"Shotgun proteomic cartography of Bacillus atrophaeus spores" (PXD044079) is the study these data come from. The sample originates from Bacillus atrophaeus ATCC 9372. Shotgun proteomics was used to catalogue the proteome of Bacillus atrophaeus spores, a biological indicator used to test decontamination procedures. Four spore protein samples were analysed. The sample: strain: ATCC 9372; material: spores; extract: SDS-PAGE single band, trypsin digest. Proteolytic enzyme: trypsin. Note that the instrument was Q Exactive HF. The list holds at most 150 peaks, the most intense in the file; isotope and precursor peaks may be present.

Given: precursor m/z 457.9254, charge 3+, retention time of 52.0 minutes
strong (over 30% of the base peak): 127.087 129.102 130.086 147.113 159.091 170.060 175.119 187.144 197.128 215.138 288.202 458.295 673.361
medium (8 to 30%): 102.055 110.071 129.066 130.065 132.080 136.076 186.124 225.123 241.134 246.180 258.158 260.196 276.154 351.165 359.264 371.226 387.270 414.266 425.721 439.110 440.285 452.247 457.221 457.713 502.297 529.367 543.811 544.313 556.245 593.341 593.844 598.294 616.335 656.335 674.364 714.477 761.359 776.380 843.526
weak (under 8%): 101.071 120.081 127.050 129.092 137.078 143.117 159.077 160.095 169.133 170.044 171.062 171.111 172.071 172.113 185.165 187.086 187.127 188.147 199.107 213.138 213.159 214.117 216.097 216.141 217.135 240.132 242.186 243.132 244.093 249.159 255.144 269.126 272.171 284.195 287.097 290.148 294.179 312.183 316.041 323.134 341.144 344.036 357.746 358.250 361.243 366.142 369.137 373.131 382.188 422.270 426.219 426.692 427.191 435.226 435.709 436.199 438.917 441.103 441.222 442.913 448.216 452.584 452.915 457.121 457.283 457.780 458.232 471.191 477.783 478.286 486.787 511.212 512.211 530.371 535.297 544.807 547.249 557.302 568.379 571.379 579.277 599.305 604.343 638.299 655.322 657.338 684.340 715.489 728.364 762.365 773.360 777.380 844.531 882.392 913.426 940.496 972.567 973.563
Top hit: WVNEEGKAVLVK
Estimated probability: 99%
Elemental formula: C63H102N16O18
Precursor error: -1.0 ppm
Intensity explained: 24%
Protein's organism: Bacillus atrophaeus
Neutral mass: 1370.754 Da
Order taken from the database: G6-K7, A8-V9
Assignments: [(147.113, "y1"), (129.102, "y1-H2O"), (159.091, "immonium W"), (130.086, "y1-NH3"), (543.811, "y10²⁺"), (258.158, "a2"), (246.180, "y2"), (529.367, "y5"), (714.477, "y7"), (843.526, "y8"), (102.055, "immonium E"), (593.844, "y11²⁺ iso1"), (359.264, "y3"), (593.341, "y11²⁺"), (452.247, "precursor-NH3³⁺"), (544.313, "y10²⁺ iso1"), (357.746, "y7²⁺"), (160.095, "immonium W iso1"), (382.188, "b3-H2O"), (972.567, "y9"), (477.783, "y9-H2O²⁺"), (452.584, "precursor-NH3³⁺ iso1"), (486.787, "y9²⁺"), (535.297, "y10-NH3²⁺"), (452.915, "precursor-NH3³⁺ iso2"), (973.563, "y9 iso1"), (478.286, "y9-H2O²⁺ iso1"), (844.531, "y8 iso1"), (284.195, "internal AVL"), (530.371, "y5 iso1"), (373.131, "internal NEE"), (358.250, "y7²⁺ iso1"), (422.270, "y8²⁺")]